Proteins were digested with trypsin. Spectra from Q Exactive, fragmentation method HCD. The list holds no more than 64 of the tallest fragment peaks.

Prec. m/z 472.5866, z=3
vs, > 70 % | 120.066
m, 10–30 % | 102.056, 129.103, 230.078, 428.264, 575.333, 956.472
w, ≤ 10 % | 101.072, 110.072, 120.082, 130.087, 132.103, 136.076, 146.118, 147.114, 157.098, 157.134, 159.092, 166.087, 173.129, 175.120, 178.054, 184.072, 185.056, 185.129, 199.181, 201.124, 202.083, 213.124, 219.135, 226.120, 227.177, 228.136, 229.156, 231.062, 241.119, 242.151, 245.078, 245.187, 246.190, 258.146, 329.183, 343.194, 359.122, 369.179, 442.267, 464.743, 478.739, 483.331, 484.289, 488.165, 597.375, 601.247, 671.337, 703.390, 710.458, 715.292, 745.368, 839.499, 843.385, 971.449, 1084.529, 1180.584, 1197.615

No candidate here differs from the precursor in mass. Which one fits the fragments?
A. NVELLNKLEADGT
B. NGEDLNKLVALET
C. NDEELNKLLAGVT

Candidate C.

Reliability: 99%
Assignments: 102.056: y1-H2O | 120.066: y1 | 129.103: internal-GV-CO | 157.098: internal-GV | 157.134: internal-LA-CO | 185.129: internal-LA | 199.181: internal-LL-CO | 201.124: y2-H2O | 202.083: a2 | 219.135: y2 | 227.177: internal-LL | 228.136: internal-LN | 230.078: b2 | 242.151: internal-LAG | 245.078: internal-DE | 258.146: y3-H2O | 329.183: y4-H2O | 359.122: b3 | 442.267: y5-H2O | 478.739: b8^2+ | 488.165: b4 | 601.247: b5 | 715.292: b6 | 843.385: b7 | 956.472: b8 | 1180.584: b11-NH3 | 1197.615: b11